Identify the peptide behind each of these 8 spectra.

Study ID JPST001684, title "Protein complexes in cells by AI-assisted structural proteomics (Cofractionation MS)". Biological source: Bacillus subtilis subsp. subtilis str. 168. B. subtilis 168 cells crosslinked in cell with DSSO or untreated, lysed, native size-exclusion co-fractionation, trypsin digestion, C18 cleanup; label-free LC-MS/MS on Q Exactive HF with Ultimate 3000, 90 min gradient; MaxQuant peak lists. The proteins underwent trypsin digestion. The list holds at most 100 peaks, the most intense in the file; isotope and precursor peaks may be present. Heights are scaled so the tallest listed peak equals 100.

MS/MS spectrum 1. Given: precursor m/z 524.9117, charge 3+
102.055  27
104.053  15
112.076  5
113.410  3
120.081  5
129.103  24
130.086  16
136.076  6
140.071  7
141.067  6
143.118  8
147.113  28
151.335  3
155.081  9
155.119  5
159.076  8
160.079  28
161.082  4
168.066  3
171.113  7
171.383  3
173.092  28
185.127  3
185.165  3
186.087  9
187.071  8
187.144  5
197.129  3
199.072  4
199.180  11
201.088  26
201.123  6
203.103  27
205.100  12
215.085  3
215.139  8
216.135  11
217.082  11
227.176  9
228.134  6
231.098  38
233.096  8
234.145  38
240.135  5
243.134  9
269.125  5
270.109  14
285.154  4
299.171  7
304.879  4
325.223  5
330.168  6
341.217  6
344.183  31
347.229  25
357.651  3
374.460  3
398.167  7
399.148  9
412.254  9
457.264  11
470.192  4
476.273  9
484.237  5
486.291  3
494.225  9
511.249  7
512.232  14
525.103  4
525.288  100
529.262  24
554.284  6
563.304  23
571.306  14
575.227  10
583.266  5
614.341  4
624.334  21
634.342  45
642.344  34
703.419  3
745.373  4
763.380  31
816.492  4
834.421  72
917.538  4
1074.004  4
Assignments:
y1: 147.113
y10(2+): 484.237
b2: 231.098
b3: 330.168
y1-H2O: 129.103
y1-NH3: 130.086
a2: 203.103
immonium E: 102.055
immonium M: 104.053
immonium Y: 136.076
First choice: TEVM(+15.99)EANVTGTGGYK (prob. 0.90)

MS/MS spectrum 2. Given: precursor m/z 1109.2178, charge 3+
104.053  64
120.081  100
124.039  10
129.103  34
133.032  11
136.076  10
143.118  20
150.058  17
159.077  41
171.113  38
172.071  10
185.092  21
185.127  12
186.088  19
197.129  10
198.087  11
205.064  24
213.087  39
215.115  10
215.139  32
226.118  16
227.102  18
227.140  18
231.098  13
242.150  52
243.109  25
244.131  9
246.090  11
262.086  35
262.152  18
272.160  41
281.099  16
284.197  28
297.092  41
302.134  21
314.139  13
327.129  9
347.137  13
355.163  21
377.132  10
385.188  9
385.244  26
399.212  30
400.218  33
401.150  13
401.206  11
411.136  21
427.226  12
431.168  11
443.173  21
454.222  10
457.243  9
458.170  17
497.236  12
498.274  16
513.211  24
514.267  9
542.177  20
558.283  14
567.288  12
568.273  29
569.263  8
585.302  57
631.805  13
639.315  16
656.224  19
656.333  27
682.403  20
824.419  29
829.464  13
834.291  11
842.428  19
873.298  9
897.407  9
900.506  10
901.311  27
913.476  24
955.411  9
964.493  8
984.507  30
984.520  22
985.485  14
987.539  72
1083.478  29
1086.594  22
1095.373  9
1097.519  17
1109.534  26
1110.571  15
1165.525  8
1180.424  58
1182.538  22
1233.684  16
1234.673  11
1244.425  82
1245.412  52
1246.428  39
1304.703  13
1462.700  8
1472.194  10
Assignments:
y2: 262.152
y3: 399.212
y4: 498.274
y6: 682.403
y7: 829.464
y8: 900.506
y9: 987.539
y10: 1086.594
y11: 1233.684
y12: 1304.703
b2: 171.113
b3: 284.197
b4: 385.244
y26-NH3(2+): 1462.700
a2: 143.118
internal PEQ: 355.163
immonium F: 120.081
immonium Y: 136.076
First choice: GLLTPEQVDAFYSDLQDEAFVSAFALVHSR (prob. 0.90)

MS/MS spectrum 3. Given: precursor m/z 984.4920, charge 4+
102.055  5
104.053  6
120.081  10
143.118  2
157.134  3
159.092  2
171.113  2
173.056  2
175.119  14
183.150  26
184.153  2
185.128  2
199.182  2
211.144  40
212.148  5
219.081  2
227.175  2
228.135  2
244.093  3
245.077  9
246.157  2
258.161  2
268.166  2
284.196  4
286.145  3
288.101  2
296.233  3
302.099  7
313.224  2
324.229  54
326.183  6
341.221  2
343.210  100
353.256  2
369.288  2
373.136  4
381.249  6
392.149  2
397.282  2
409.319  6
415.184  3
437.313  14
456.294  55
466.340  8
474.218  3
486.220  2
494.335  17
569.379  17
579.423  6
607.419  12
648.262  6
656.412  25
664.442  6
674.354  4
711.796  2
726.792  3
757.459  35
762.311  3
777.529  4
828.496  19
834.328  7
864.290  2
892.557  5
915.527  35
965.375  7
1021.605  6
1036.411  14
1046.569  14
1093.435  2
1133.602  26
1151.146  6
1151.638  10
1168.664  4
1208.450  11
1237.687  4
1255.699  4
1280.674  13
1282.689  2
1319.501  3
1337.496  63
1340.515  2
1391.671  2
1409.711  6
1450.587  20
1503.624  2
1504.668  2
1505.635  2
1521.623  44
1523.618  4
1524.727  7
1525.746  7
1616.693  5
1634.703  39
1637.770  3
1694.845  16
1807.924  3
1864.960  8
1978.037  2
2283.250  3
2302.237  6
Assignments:
y1: 175.119
y2: 246.157
y3: 343.210
y4: 456.294
y5: 569.379
y6: 656.412
y7: 757.459
y8: 828.496
y9: 915.527
y10: 1046.569
y11: 1133.602
y12: 1280.674
y13: 1409.711
y14: 1524.727
y16: 1694.845
y17: 1807.924
y18: 1864.960
y19: 1978.037
b4: 474.218
b5: 648.262
b7: 834.328
b8: 965.375
b9: 1036.411
b10: 1093.435
b11: 1208.450
b12: 1337.496
b13: 1450.587
b14: 1521.623
b15: 1634.703
y3-NH3: 326.183
y22-H2O: 2283.250
b12-H2O: 1319.501
b14-H2O: 1503.624
b15-H2O: 1616.693
a2: 258.161
internal LG-CO: 143.118
internal IA-CO: 157.134
internal LG: 171.113
internal GD: 173.056
internal IP-CO: 183.150
internal IA: 185.128
internal IL-CO: 199.182
internal IP: 211.144
internal SM: 219.081
internal IL: 227.175
internal GLG: 228.135
internal AGD: 244.093
internal DE: 245.077
internal LLG: 284.196
internal GDE: 302.099
internal IPI: 324.229
internal LGLG: 341.221
internal AGDE: 373.136
internal DEF: 392.149
internal ILLG: 397.282
internal GDEI: 415.184
internal IPIL: 437.313
internal PILLG: 494.335
internal PILLGL: 607.419
immonium E: 102.055
immonium M: 104.053
immonium F: 120.081
immonium W: 159.092
internal IP-CO 13C: 184.153
internal IP 13C: 212.148
First choice: WVGMC[+71.0371]GEMAGDEIAIPILLGLGLDEFSMSATSILPAR (prob. 0.90)

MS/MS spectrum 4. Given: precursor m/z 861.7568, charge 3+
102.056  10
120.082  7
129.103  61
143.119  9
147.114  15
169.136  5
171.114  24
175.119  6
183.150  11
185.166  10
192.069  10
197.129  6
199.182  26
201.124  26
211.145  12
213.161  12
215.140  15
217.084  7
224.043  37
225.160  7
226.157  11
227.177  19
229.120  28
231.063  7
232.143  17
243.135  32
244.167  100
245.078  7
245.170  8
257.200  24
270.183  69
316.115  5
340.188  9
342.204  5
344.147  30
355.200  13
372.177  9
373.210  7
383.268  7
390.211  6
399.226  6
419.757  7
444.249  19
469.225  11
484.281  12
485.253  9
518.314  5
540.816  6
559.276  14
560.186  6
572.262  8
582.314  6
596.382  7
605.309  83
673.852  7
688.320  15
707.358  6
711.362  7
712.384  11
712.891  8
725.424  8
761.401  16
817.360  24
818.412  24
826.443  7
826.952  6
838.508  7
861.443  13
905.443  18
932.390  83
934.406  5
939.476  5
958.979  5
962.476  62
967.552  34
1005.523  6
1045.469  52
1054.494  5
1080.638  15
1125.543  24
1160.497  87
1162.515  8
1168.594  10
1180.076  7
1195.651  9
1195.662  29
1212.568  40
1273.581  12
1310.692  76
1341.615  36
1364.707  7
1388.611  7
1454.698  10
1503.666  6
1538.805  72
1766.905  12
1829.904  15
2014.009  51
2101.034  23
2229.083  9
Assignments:
y1: 147.114
y2: 244.167
y3: 373.210
y4: 444.249
y5: 559.276
y6: 688.320
y7: 817.360
y8: 932.390
y9: 1045.469
y10: 1160.497
y11: 1273.581
y12: 1388.611
b2: 257.200
b2(2+): 129.103
b5: 596.382
b6: 725.424
b7: 838.508
b7(2+): 419.757
b8: 967.552
b8(2+): 484.281
b9: 1080.638
b9(2+): 540.816
b10: 1195.662
b11: 1310.692
b12(2+): 712.384
b13: 1538.805
b14(2+): 826.443
b15: 1766.905
y2-H2O: 226.157
y3-H2O: 355.200
b13-NH3(2+): 761.401
b16-H2O(2+): 939.476
internal PL-CO: 183.150
internal LD-CO: 201.124
internal PL: 211.145
internal LE-CO: 215.140
internal DE-CO: 217.084
internal LD: 229.120
internal DD: 231.063
internal LE: 243.135
internal DE: 245.078
internal EDA: 316.115
internal PLE: 340.188
internal LDL: 342.204
internal LDD: 344.147
internal LEE: 372.177
internal PLEEL: 582.314
internal PLEELE: 711.362
immonium E: 102.056
y2 13C: 245.170
b12(2+) 13C: 712.891
b14(2+) 13C: 826.952
First choice: KKPLEELELDDLDLDEEDAEPK (prob. 0.99)

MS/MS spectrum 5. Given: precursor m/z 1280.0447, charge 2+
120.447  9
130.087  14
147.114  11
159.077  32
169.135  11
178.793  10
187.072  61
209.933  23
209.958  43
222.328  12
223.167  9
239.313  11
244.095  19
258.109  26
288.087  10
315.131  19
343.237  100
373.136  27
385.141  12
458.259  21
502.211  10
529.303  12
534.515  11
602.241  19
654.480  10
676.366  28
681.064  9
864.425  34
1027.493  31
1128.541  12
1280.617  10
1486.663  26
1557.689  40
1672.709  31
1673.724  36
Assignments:
y1: 147.114
y3: 343.237
y4: 458.259
y5: 529.303
y6: 676.366
y8: 864.425
y9: 1027.493
y10: 1128.541
y13: 1486.663
y14: 1557.689
y15: 1672.709
b2: 187.072
b3: 258.109
b4: 373.136
b6: 602.241
y1-NH3: 130.087
a2: 159.077
internal DQ: 244.095
internal ADQ: 315.131
y15 13C: 1673.724
First choice: DAADQTGDIDADDQTYGMFADPVK (prob. 0.99)

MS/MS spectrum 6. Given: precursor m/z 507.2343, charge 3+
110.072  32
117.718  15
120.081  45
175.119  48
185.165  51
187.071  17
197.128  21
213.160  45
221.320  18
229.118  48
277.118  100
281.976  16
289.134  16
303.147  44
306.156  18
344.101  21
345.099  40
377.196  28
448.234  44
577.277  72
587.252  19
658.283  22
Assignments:
y1: 175.119
y2: 306.156
y3: 377.196
y4: 448.234
y5: 577.277
b5: 587.252
b6: 658.283
y2-NH3: 289.134
First choice: M(+15.99)PDLNAADVEAAMR (prob. 0.99)

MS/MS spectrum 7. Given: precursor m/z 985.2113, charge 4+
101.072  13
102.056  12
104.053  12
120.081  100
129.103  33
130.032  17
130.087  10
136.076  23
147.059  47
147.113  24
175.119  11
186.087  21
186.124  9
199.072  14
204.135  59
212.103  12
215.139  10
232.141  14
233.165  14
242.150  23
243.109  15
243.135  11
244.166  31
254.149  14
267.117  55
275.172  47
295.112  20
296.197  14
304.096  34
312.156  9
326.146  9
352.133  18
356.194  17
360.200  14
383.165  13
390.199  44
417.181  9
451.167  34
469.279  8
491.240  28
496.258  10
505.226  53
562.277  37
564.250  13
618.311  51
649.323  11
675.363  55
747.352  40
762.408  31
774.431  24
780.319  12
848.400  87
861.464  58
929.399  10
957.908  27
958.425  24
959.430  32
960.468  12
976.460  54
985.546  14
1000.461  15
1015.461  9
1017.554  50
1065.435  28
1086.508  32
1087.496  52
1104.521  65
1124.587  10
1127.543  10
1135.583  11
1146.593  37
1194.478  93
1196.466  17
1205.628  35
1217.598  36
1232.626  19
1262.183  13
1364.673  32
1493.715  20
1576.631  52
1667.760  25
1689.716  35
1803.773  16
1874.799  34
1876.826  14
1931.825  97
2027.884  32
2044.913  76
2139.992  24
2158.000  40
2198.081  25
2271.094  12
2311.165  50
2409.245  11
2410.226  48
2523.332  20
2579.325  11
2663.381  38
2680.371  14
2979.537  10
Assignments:
y1: 147.113
y2: 204.135
y3: 275.172
y4: 390.199
y5: 505.226
y6: 618.311
y7: 747.352
y8: 848.400
y9: 976.460
y10: 1104.521
y11: 1217.598
y12: 1364.673
y13: 1493.715
y14: 1667.760
b2: 295.112
b3: 352.133
b9: 1065.435
b10: 1194.478
b14: 1576.631
b15: 1689.716
b16: 1803.773
b17: 1874.799
b18: 1931.825
b19: 2044.913
b20: 2158.000
b21: 2271.094
y1-H2O: 129.103
y1-NH3: 130.087
y2-H2O: 186.124
y9-NH3: 959.430
y10-H2O: 1086.508
y10-NH3: 1087.496
b17-NH3(2+): 929.399
b18-NH3(2+): 957.908
b19-NH3: 2027.884
b20-H2O: 2139.992
a2: 267.117
internal NA: 186.087
internal PN: 212.103
internal EL-CO: 215.139
internal LQ: 242.150
internal NAG: 243.109
internal EL: 243.135
internal C[+71.0371]E: 304.096
internal PNN: 326.146
internal GINA: 356.194
internal LC[+71.0371]E: 417.181
internal C[+71.0371]EF: 451.167
internal LC[+71.0371]EF: 564.250
immonium Q: 101.072
immonium E: 102.056
immonium M: 104.053
immonium F: 120.081
immonium Y: 136.076
First choice: MYGLSC[+71.0371]HAMEPNNGINAGILLC[+71.0371]EFLQQTELDDAGK (prob. 0.90)

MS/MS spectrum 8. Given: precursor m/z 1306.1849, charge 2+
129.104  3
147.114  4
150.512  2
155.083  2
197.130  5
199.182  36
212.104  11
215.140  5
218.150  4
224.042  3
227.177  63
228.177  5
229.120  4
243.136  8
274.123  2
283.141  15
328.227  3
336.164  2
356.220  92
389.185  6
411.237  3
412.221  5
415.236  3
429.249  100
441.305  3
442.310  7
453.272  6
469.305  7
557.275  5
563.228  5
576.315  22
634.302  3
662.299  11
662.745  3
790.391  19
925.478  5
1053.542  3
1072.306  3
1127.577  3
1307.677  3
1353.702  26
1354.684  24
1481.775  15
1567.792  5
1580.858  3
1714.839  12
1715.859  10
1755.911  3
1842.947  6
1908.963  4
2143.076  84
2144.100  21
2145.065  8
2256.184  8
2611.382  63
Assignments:
y1: 147.114
y2: 218.150
y4: 429.249
y5: 576.315
y10: 1127.577
y12: 1353.702
y13: 1481.775
y14: 1580.858
y19: 2143.076
y20: 2256.184
b2: 227.177
b3: 356.220
b4: 469.305
y1-H2O: 129.104
y4-H2O: 411.237
y4-NH3: 412.221
y9-NH3: 1053.542
a2: 199.182
a3: 328.227
p: 2611.382
internal PG: 155.083
internal PN: 212.104
internal IE-CO: 215.140
internal IE: 243.136
internal C[+71.0371]V: 274.123
internal PNA: 283.141
internal PGFS: 389.185
internal IPGF: 415.236
internal IEIP: 453.272
internal PGFSC[+71.0371]: 563.228
internal PGFSC[+71.0371]V: 662.299
First choice: LIEIPGFSC[+71.0371]VKPEGAFYLFPNAK (prob. 0.90)